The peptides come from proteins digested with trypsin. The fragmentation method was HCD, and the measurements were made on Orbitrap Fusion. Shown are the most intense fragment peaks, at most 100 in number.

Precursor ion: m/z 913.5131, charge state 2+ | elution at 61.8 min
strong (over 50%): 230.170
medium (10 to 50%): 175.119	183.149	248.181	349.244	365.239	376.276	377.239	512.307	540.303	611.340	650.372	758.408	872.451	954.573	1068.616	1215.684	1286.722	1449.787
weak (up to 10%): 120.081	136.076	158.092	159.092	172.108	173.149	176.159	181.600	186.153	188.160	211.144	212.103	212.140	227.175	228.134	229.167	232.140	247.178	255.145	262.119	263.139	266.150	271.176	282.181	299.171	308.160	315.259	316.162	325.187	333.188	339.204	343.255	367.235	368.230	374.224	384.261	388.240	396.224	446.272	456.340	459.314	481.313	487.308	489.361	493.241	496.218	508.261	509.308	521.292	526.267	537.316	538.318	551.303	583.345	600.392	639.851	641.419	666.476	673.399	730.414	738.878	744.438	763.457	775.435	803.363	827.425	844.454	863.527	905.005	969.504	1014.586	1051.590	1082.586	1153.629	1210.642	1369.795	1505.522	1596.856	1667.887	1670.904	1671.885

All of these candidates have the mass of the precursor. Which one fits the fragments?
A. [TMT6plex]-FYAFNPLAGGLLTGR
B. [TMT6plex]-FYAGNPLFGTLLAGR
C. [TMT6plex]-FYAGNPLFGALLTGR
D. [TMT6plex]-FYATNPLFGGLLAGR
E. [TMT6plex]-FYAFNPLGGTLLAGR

Choice A, [TMT6plex]-FYAFNPLAGGLLTGR. b and y ions with a match: 20 for A, 8 for B, 10 for C, 8 for D and 15 for E.

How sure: 0.99
What each peak is: 120.08 is immonium F, 136.08 is immonium Y, 158.09 is y1-17, 175.12 is y1, 183.15 is PL-28 internal, 211.14 is PL internal, 212.10 is NP internal, 227.18 is LL internal, 228.13 is GGL internal, 230.17 is whole tag, 232.14 is y2, 262.12 is FN internal, 282.18 is PLA internal, 299.17 is LAGG internal, 316.16 is y3-17, 325.19 is NPL internal, 333.19 is y3, 339.20 is PLAG internal, 349.24 is a1, 377.24 is b1, 396.22 is NPLA internal, 446.27 is y4, 496.22 is YAFN internal, 509.31 is PLAGGL internal, 512.31 is a2, 540.30 is b2, 583.35 is a3, 611.34 is b3, 673.40 is y7, 730.41 is a4, 744.44 is y8, 758.41 is b4, 844.45 is a5, 872.45 is b5, 905.01 is prec-17^2, 954.57 is y10, 969.50 is b6, 1051.59 is y11-17, 1068.62 is y11, 1082.59 is b7, 1153.63 is b8, 1210.64 is b9, 1215.68 is y12, 1286.72 is y13, 1449.79 is y14